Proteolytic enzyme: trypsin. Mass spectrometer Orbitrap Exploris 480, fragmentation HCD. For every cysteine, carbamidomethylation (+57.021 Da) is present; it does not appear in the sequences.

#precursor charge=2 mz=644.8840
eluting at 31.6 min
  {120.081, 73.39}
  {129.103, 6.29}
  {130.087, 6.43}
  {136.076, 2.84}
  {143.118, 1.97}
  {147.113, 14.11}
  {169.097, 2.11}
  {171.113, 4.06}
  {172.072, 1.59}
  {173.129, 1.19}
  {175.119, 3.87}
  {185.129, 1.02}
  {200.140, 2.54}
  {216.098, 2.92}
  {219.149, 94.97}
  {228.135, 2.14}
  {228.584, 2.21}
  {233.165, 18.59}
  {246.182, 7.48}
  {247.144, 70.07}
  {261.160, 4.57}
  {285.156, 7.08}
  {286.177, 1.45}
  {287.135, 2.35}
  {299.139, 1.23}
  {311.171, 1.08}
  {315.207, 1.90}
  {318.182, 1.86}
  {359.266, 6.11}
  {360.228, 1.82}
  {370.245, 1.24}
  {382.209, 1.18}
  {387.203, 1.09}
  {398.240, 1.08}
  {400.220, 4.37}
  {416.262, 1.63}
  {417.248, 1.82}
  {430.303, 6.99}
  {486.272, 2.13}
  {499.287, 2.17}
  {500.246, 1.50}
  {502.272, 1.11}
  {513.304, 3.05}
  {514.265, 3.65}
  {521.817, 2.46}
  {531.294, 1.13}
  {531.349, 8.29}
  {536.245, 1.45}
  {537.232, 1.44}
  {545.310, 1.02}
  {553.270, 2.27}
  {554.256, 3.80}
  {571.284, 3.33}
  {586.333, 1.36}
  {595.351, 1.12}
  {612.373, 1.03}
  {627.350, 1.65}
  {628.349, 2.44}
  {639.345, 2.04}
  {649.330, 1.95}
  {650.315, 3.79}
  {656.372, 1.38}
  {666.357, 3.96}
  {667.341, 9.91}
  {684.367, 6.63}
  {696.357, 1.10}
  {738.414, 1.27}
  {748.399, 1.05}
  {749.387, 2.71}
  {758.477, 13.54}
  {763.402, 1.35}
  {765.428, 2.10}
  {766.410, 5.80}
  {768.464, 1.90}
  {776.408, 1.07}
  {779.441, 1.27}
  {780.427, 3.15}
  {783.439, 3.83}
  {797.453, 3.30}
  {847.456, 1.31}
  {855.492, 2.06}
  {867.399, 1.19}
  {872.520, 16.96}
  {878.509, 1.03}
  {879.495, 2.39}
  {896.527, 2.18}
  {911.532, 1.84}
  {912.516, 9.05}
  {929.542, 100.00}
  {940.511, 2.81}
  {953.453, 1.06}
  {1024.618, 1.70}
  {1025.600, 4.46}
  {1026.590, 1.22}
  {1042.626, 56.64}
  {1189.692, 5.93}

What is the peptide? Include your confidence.
VFIGNLNTALVK
Reliability: firm, 98%

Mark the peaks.
147.11: y1 +K | 246.18: y2 +V | 359.27: y3 +L | 430.30: y4 +A | 531.35: y5 +T | 758.48: y7 +LN | 872.52: y8 +N | 929.54: y9 +G | 1042.63: y10 +I | 521.82: y10^2+ | 1189.69: y11 +F | 595.35: y11^2+ | 247.14: b2 +VF | 360.23: b3 +I | 417.25: b4 +G | 531.29: b5 +N | 129.10: y1-18 | 130.09: y1-17 | 855.49: y8-17 | 911.53: y9-18 | 912.52: y9-17 | 1024.62: y10-18 | 1025.60: y10-17 | 513.30: y10-17^2+ | 514.27: b5-17 | 627.35: b6-17 | 219.15: a2 | 143.12: int(IG-28) | 171.11: int(IG) | 172.07: int(GN) | 185.13: int(AL) | 200.14: int(NL-28) | 216.10: int(NT) | 228.14: int(NL) | 233.17: int(FI-28) | 261.16: int(FI) | 285.16: int(IGN) | 286.18: int(TAL) | 287.14: int(NTA) | 318.18: int(FIG) | 398.24: int(IGNL) | 400.22: int(LNTA) | 120.08: immonium F

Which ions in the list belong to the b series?
b2, b3, b4 and b5.

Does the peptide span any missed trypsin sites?
None were missed.